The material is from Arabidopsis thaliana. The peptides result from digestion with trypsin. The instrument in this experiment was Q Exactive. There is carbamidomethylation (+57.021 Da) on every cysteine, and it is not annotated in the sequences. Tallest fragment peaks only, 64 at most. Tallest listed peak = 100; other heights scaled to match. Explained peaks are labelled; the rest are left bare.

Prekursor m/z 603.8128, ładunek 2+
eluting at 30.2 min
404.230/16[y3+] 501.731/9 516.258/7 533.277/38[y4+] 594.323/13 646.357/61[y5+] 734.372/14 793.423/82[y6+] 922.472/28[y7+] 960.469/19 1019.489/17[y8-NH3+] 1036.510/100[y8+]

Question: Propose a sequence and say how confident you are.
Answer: {"AVNEFLETQR": "high, 99%"}

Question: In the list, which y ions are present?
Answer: y3, y4, y5, y6, y7 and y8.

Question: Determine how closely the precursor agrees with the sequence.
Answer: Expected m/z 603.8093; deviation +5.8 ppm.

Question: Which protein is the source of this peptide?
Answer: Trigger factor-like protein TIG, Chloroplastic (TIG, Q8S9L5), residues 458 to 467 (shared; other genes: 1).

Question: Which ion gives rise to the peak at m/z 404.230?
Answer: Peak m/z 404.230 -> y3+: the last 3 residues (TQR), charge 1+.